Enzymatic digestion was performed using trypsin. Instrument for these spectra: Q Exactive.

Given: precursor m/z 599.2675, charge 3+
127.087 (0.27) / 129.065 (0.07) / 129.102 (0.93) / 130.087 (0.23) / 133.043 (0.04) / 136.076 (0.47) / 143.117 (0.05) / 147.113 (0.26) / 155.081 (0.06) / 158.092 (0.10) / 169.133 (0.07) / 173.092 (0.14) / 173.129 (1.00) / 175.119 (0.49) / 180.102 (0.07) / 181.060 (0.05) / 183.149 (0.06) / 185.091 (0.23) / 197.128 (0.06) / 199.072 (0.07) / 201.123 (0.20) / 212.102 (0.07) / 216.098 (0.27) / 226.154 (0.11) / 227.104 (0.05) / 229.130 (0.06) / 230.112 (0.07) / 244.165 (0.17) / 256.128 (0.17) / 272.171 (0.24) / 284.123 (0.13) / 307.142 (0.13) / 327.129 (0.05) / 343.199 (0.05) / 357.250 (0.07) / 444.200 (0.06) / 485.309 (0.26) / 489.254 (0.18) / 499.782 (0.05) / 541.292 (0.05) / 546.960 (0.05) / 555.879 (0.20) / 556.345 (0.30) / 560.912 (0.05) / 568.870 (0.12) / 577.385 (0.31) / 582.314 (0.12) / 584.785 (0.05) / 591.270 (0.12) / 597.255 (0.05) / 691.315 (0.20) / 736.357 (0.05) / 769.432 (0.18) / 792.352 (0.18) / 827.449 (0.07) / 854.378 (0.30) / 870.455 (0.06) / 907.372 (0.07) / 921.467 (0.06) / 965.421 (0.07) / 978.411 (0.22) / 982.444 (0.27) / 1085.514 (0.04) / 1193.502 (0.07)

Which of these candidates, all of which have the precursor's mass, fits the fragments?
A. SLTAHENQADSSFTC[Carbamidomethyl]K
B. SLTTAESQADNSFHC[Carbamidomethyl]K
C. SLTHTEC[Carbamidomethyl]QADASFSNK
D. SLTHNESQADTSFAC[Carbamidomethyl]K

Select B (SLTTAESQADNSFHC[Carbamidomethyl]K).

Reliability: 99%
Fragment matches: [(173.129, "a2+"), (129.102, "y1-H2O+"), (147.113, "y1+"), (130.087, "y1-NH3+"), (978.411, "y8+"), (201.123, "b2+"), (792.352, "y6+"), (307.142, "y2+"), (591.270, "y4+"), (907.372, "y7+"), (1193.502, "y10+"), (444.200, "y3+"), (597.255, "y10++"), (133.043, "C(cam) immonium")]